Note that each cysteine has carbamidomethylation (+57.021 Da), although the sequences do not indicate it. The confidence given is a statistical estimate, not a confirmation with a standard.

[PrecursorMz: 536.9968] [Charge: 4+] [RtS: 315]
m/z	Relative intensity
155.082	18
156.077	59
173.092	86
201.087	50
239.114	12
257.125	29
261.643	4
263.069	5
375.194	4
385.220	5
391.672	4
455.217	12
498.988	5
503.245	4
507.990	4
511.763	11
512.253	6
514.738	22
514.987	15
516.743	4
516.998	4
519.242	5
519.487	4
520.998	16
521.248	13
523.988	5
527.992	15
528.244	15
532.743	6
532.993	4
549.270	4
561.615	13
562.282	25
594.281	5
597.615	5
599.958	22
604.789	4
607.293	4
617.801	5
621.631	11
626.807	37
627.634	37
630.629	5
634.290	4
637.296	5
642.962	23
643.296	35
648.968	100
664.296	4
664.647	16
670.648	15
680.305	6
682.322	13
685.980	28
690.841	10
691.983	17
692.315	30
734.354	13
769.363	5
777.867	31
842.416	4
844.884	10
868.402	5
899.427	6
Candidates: {"AEM(ox)DKSSQETQRSEHKTH": "firm, 99%"}
Chemical formula: C84H137N29O35S
Precursor error: +1.3 ppm
Explained intensity: 64%
From protein: Perilipin-2 (PLIN2, Q99541)
Location: 420-437
Taxon: Homo sapiens
Annotation:
- y1, 156.077
- a2, 173.092
- b2, 201.087
- y2-H2O, 239.114
- y2, 257.125
- y4²⁺, 261.643
- internal-M(ox)D, 263.069
- y9³⁺, 375.194
- y3, 385.220
- y8-NH3²⁺, 503.245
- y8²⁺, 511.763
- y17⁴⁺, 519.242
- p-CH4SO⁴⁺, 520.998
- p-CH4SO⁴⁺ M+1, 521.248
- p-NH3⁴⁺, 532.743
- p-NH3⁴⁺ M+1, 532.993
- y14³⁺, 561.615
- y9²⁺, 562.282
- y15³⁺, 599.958
- y10-H2O²⁺, 617.801
- y10²⁺, 626.807
- y5-NH3, 634.290
- y16³⁺, 648.968
- y11-NH3²⁺, 682.322
- y11²⁺, 690.841
- y17³⁺, 691.983
- y17³⁺ M+1, 692.315
- y12²⁺, 734.354
- y13-NH3²⁺, 769.363
- y13²⁺, 777.867
- y15²⁺, 899.427

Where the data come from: Sample: Homo sapiens. The sample: material: breast milk. Fragmentation technique: HCD.